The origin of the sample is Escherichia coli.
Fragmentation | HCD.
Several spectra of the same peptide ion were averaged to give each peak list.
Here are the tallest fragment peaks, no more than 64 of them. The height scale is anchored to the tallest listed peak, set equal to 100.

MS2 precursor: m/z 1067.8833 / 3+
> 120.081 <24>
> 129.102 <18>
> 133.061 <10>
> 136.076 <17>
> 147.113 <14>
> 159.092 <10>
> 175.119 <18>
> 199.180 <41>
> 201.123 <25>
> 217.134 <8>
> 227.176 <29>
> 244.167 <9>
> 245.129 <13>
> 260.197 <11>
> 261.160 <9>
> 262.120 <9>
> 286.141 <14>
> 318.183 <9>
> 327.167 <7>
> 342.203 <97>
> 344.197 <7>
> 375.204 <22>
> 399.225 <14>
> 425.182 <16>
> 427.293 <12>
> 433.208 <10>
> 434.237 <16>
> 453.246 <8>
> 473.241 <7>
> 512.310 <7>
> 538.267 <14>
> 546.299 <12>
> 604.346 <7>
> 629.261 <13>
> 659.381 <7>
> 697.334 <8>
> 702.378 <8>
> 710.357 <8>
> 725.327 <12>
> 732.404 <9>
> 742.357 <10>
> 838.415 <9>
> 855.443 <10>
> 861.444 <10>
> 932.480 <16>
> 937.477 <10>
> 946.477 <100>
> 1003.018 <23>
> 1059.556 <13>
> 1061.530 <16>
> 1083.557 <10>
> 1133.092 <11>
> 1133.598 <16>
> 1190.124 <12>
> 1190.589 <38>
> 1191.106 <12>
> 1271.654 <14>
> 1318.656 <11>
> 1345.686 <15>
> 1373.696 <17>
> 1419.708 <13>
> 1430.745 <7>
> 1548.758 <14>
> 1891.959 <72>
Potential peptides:
* LLDIGFYN[Deamidated]FLIPFVETKEEAEQAVASTR (99%)
Mods: deamidation on N8 | Chemical formula: C148H225N33O46 | Theoretical neutral mass: 3200.6281 Da | Share of listed intensity explained: 70% | Residues the ladder does not order: I4-G5, Y7-N8, P12-V14, A23-V24, A25-T27
Assigned peaks:
* 175.12 = y1
* 434.24 = y4
* 604.35 = y6
* 732.40 = y7
* 861.44 = y8
* 932.48 = y9
* 1061.53 = y10
* 1190.59 = y11
* 1318.66 = y12
* 1419.71 = y13
* 710.36 = y13++
* 1548.76 = y14
* 1891.96 = y17
* 946.48 = y17++
* 1003.02 = y18++
* 1059.56 = y19++
* 1133.09 = y20++
* 1345.69 = y23++
* 1430.75 = y25++
* 227.18 = b2
* 342.20 = b3
* 512.31 = b5
* 659.38 = b6
* 937.48 = b8
* 199.18 = a2
* 217.13 = int(PF-CO)
* 245.13 = int(PF)
* 261.16 = int(FL)
* 286.14 = int(DIG)
* 318.18 = int(IGF)
* 344.20 = int(PFV)
* 399.23 = int(LDIG)
* 433.21 = int(DIGF)
* 473.24 = int(PFVE)
* 702.38 = int(PFVETK)
* 120.08 = immonium F
* 136.08 = immonium Y
* 1133.60 = y20++ 13C